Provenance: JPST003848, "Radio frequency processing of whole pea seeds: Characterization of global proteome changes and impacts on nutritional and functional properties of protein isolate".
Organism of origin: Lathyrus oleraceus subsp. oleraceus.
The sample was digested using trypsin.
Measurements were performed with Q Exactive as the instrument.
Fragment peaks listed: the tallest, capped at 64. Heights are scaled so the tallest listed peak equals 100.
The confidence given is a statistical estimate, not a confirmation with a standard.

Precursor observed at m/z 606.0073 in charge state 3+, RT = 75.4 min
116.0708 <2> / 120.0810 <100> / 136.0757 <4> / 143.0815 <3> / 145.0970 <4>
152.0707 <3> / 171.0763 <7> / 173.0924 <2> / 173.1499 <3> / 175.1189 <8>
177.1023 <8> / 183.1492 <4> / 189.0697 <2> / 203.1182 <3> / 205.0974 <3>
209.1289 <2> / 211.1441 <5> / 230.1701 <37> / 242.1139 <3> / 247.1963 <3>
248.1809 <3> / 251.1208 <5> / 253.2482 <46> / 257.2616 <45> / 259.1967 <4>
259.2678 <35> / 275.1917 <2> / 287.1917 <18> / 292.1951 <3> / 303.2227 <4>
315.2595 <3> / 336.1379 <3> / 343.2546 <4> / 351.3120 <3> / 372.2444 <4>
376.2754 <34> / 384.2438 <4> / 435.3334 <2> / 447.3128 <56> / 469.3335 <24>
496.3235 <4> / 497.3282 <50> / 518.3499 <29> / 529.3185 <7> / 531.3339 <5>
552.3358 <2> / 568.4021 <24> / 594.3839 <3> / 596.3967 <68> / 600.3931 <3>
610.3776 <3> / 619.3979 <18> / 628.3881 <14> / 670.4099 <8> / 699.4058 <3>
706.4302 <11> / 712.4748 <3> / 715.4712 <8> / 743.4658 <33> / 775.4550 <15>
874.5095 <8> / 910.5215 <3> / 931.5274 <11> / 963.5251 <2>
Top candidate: unknown